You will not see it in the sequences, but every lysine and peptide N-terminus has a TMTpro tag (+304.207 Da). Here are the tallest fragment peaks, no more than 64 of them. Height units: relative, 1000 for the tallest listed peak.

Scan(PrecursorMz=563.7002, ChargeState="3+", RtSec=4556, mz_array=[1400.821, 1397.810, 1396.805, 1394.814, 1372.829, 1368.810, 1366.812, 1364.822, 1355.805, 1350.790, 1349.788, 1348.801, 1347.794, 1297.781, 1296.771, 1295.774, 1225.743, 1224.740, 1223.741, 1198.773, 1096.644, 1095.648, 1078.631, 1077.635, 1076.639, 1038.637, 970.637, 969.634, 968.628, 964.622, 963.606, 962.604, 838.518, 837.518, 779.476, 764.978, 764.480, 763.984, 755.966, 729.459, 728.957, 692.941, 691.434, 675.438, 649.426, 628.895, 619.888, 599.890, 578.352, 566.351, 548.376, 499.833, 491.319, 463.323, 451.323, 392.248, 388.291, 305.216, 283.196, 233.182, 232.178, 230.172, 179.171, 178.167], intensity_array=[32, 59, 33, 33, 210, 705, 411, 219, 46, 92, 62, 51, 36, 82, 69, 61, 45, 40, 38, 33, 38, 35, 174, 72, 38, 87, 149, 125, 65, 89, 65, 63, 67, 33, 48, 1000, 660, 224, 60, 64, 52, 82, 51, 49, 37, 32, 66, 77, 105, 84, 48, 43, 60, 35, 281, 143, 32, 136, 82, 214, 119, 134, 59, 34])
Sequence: SVSLKDK [good]
Modifications: only the fixed ones | Formula: C57[13C]21H136N12[15N]6O21 | Theoretical neutral mass: 1688.0654 Da | Precursor mass error: +7.9 ppm | Intensity explained: 15% | Cleavages seen: 6 of 6 | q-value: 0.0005 | Protein match: Glutamate receptor ionotropic, NMDA 2B (Grin2b, Q01097) | Residues: 1321-1327 | Taxon: Mus musculus | Precursor neutral mass: 1688.079 Da
Fragment matches:
305.216 intact tag
392.248 b1+
451.323 y1+
463.323 a2+
491.319 b2+
499.833 y3++
566.351 y2+
578.352 b3+
599.890 y5++
619.888 b6++
649.426 y6++
691.434 b4+
1198.773 y5+

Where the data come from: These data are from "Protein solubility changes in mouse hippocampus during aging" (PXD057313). Species: Mus musculus. The sample: run type: fraction series; material: hippocampus; fraction: 15. The protease used was trypsin. Instrument: Orbitrap Exploris 480 (fragmentation by HCD).